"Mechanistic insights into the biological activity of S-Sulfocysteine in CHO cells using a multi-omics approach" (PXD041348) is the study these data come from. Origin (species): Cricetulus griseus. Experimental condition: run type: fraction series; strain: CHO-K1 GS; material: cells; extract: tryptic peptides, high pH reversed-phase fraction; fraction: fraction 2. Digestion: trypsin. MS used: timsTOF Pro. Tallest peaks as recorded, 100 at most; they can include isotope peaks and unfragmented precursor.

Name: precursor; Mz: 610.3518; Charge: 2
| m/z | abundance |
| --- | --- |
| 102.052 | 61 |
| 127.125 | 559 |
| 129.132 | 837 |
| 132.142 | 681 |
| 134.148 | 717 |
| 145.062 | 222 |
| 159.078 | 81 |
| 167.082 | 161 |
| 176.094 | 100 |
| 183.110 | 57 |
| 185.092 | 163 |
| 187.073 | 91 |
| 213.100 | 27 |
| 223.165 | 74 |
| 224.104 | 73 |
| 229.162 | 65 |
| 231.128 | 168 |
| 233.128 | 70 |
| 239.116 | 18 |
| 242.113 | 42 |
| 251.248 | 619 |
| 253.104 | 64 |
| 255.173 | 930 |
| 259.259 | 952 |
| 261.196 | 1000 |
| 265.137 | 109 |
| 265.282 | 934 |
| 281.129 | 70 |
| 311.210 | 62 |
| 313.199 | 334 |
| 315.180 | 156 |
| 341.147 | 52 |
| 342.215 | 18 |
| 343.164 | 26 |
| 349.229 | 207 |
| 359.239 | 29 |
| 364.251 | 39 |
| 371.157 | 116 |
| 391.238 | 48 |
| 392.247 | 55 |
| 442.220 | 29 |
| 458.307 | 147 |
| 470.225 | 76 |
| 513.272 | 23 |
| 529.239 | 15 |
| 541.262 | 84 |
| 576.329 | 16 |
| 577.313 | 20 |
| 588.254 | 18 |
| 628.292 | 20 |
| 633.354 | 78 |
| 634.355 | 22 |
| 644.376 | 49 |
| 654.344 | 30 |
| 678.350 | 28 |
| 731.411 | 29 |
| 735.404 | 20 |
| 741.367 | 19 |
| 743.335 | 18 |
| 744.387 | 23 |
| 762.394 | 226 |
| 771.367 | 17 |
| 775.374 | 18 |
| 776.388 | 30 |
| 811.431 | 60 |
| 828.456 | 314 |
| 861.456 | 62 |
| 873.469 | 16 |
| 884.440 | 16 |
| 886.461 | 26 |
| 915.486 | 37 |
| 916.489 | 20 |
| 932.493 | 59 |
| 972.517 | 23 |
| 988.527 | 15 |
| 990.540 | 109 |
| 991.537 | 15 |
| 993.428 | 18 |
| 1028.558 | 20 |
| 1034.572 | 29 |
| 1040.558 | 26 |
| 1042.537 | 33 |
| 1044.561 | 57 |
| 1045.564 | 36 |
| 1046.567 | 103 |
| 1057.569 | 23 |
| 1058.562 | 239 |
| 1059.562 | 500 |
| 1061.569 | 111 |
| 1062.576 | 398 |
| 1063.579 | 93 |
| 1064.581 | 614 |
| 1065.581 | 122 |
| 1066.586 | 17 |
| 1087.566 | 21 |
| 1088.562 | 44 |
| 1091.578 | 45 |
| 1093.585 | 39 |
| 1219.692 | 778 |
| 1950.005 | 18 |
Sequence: [+304.2071]-SPSGEVAIR
Conf.: 0.90
Next best: none found
Modifications: a TMTpro tag on the N-terminus
Calculated monoisotopic mass: 1218.6893 Da
Matched intensity: 31%
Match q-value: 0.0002
Protein's organism: Cricetulus griseus
Annotation:
| m/z | ion |
|---|---|
| 127.13 | tag reporter |
| 129.13 | tag reporter |
| 132.14 | tag reporter |
| 134.15 | tag reporter |
| 342.22 | y3-17 |
| 359.24 | y3 |
| 364.25 | a1 |
| 392.25 | b1 |
| 458.31 | y4 |
| 576.33 | b3 |
| 633.35 | b4 |
| 634.36 | b4 M+1 |
| 644.38 | y6 |
| 731.41 | y7 |
| 744.39 | b5-18 |
| 762.39 | b5 |
| 811.43 | y8-17 |
| 828.46 | y8 |
| 861.46 | b6 |
| 932.49 | b7 |
| 1219.69 | precursor |